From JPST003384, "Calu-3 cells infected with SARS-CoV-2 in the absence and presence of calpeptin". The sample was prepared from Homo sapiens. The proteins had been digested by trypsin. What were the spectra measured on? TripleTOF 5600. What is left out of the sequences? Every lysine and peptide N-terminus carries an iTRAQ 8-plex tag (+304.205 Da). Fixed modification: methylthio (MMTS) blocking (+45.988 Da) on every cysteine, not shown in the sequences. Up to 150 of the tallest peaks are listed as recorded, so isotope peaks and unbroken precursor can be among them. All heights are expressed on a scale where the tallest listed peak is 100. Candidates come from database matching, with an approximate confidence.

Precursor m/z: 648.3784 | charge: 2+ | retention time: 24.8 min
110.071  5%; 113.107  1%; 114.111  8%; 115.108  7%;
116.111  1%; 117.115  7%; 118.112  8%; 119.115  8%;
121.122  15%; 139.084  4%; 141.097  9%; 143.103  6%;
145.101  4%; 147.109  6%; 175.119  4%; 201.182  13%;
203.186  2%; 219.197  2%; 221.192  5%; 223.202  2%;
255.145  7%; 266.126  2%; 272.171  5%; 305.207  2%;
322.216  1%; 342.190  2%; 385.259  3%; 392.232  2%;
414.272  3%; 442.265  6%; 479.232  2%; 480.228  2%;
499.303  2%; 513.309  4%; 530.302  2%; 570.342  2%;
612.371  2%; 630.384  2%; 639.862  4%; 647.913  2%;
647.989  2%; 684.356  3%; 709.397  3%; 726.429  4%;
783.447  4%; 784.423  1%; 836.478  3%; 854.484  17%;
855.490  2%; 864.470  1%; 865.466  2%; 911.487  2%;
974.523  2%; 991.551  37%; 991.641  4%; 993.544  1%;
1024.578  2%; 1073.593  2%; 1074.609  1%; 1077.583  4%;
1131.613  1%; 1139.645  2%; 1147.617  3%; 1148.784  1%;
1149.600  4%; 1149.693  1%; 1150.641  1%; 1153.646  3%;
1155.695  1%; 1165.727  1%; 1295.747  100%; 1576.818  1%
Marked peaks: y_1 (175.12), y_2 (272.17), y_3 (385.26), y_4 (513.31), y_5 (612.37), y_6 (726.43), y_7 (854.48), b_1 (442.27), b_4 (783.45), b_4²⁺ (392.23), b_5 (911.49), b_6 (1024.58), y_2-NH3 (255.15), y_6-NH3 (709.40), a_1 (414.27), parent-NH3²⁺ (639.86), parent (1295.75), immonium H (110.07), reporter (113.11), reporter (114.11), reporter (115.11), reporter (116.11), reporter (117.12), reporter (118.11), reporter (119.12), reporter (121.12), y_7+i (855.49)
Leading candidate: HQNVQLPR
Estimated confidence: secure
Modifications: only the fixed ones | Chemical formula: C49[13C]7H94N19[15N]O15 | Monoisotopic mass: 1294.7413 Da | Bond coverage: 7 of 7 | Residues whose order the peaks leave open: none